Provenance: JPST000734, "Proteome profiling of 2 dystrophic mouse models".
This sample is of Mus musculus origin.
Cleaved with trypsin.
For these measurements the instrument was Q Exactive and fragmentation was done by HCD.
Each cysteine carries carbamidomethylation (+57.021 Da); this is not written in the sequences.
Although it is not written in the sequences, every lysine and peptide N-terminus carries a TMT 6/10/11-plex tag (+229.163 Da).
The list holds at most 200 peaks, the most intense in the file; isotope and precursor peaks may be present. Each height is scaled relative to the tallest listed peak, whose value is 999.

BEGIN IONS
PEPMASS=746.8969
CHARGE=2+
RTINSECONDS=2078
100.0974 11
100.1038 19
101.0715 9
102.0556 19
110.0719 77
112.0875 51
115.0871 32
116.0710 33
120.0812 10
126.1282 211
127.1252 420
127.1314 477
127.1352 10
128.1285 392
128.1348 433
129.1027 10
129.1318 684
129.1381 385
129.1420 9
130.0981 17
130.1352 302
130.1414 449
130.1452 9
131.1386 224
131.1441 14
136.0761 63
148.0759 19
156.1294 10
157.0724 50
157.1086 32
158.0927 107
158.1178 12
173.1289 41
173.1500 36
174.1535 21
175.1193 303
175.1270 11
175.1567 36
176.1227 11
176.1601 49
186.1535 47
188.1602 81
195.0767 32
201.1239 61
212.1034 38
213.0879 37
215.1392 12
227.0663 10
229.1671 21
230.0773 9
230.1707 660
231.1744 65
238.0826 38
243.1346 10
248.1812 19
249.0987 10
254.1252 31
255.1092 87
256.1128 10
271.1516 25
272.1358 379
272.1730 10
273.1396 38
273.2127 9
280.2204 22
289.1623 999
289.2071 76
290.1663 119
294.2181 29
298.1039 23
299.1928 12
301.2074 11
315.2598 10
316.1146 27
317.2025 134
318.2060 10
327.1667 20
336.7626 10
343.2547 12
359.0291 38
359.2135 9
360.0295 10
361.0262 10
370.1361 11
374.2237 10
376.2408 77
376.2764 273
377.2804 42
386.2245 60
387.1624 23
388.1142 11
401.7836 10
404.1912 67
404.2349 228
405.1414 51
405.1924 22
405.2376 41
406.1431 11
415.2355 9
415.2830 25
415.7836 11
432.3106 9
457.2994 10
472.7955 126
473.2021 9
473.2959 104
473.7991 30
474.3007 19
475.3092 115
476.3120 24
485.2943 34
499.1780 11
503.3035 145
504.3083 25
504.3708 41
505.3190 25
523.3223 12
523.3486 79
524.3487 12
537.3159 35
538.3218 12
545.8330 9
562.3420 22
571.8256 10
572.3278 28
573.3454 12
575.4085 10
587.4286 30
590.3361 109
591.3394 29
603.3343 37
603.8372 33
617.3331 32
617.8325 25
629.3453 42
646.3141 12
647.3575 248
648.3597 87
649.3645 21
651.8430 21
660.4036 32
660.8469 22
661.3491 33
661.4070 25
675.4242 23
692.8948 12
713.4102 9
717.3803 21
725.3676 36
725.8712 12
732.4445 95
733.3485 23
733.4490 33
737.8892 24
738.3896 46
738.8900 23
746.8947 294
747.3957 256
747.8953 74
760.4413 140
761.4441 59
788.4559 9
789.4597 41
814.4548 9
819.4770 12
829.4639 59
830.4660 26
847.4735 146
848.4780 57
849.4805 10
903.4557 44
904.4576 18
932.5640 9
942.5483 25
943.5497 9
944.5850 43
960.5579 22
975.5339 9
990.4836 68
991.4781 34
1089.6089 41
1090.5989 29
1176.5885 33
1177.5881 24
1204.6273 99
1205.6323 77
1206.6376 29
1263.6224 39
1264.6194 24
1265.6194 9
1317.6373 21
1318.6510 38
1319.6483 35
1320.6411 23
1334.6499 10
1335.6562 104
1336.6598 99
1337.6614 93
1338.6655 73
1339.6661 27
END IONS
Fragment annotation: 175.1193 = y(1) | 289.1623 = y(2) | 404.1912 = y(3) | 646.3141 = y(5) | 733.3485 = y(6) | 903.4557 = y(8) | 990.4836 = y(9) | 1176.5885 = y(11) | 317.2025 = b(1) | 404.2349 = b(2) | 503.3035 = b(3) | 590.3361 = b(4) | 647.3575 = b(5) | 760.4413 = b(6) | 847.4735 = b(7) | 960.5579 = b(8) | 1089.6089 = b(9) | 1204.6273 = b(10) | 157.1086 = y(1)-H2O | 158.0927 = y(1)-NH3 | 271.1516 = y(2)-H2O | 272.1358 = y(2)-NH3 | 387.1624 = y(3)-NH3 | 386.2245 = b(2)-H2O | 485.2943 = b(3)-H2O | 572.3278 = b(4)-H2O | 629.3453 = b(5)-H2O | 829.4639 = b(7)-H2O | 942.5483 = b(8)-H2O | 289.2071 = a(1) | 376.2408 = a(2) | 475.3092 = a(3) | 562.3420 = a(4) | 732.4445 = a(6) | 819.4770 = a(7) | 932.5640 = a(8) | 737.8892 = precursor-H2O(2+) | 746.8947 = precursor(2+) | 173.1289 = int(IS-CO) | 201.1239 = int(IS) | 215.1392 = int(LE-CO) | 230.0773 = int(DN) | 243.1346 = int(LE) | 102.0556 = E immonium | 112.0875 = R-NH3 immonium | 230.1707 = tag ion | 126.1282 = reporter ion | 127.1252 = reporter ion | 127.1314 = reporter ion | 127.1352 = reporter ion | 128.1285 = reporter ion | 128.1348 = reporter ion | 129.1318 = reporter ion | 129.1381 = reporter ion | 129.1420 = reporter ion | 130.1352 = reporter ion | 130.1414 = reporter ion | 130.1452 = reporter ion | 131.1386 = reporter ion | 131.1441 = reporter ion | 176.1227 = y(1) isotope | 231.1744 = tag ion isotope | 273.1396 = y(2)-NH3 isotope | 290.1663 = y(2) isotope | 318.2060 = b(1) isotope | 405.1924 = y(3) isotope | 405.2376 = b(2) isotope | 476.3120 = a(3) isotope | 504.3083 = b(3) isotope | 591.3394 = b(4) isotope | 648.3597 = b(5) isotope | 649.3645 = b(5) 2nd isotope | 733.4490 = a(6) isotope | 747.3957 = precursor(2+) isotope | 747.8953 = precursor(2+) 2nd isotope | 761.4441 = b(6) isotope | 830.4660 = b(7)-H2O isotope | 848.4780 = b(7) isotope | 849.4805 = b(7) 2nd isotope | 904.4576 = y(8) isotope | 943.5497 = b(8)-H2O isotope | 991.4781 = y(9) isotope | 1177.5881 = y(11) isotope | 1205.6323 = b(10) isotope | 1206.6376 = b(10) 2nd isotope
Best match: SSVSGISLEDNR [near certain]
Modified residues: only the fixed ones
Error: +4.1 ppm
Intensity explained: 75%
Backbone bonds with an ion: 11 of 11
Protein match: PDZ and LIM domain protein 4 (Pdlim4, P70271)
Residues: 118-129
Protein's organism: Mus musculus
Order not fixed by the main ion series: none